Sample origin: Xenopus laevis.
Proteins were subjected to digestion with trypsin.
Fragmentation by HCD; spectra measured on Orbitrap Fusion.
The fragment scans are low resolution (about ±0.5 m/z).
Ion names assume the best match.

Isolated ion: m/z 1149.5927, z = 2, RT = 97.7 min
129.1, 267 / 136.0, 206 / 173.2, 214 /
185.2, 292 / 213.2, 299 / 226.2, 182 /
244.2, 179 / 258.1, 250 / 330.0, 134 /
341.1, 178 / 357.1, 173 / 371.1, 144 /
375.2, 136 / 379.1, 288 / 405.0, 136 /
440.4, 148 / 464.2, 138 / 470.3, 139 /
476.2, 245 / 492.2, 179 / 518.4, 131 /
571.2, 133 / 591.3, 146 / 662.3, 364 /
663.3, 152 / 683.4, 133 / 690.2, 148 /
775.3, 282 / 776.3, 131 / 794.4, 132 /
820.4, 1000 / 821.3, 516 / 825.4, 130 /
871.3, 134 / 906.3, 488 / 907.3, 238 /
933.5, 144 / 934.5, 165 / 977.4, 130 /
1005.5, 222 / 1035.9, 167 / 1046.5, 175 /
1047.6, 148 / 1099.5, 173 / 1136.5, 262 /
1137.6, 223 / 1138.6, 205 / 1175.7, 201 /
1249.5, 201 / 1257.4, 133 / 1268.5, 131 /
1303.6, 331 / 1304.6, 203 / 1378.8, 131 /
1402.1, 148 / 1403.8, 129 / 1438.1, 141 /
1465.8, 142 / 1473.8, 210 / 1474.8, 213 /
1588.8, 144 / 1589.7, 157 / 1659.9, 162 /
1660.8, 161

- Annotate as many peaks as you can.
  379.1 -> b3, 464.2 -> a4, 492.2 -> b4, 820.4 -> y6, 821.3 -> y6 13C, 825.4 -> b7, 933.5 -> y7, 977.4 -> b9-H2O, 1046.5 -> y8, 1047.6 -> y8 13C, 1175.7 -> y9, 1303.6 -> y10, 1304.6 -> y10 13C, 1473.8 -> y12, 1474.8 -> y12 13C, 1588.8 -> y13, 1589.7 -> y13 13C, 1659.9 -> y14, 1660.8 -> y14 13C

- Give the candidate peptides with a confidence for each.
  YTNLFADAVQELLPQYKER
Confidence in the match: 0.99

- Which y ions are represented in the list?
  y6, y7, y8, y9, y10, y12, y13 and y14.

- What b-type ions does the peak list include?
  b3, b4 and b7.

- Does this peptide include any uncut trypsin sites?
  1, located after K17.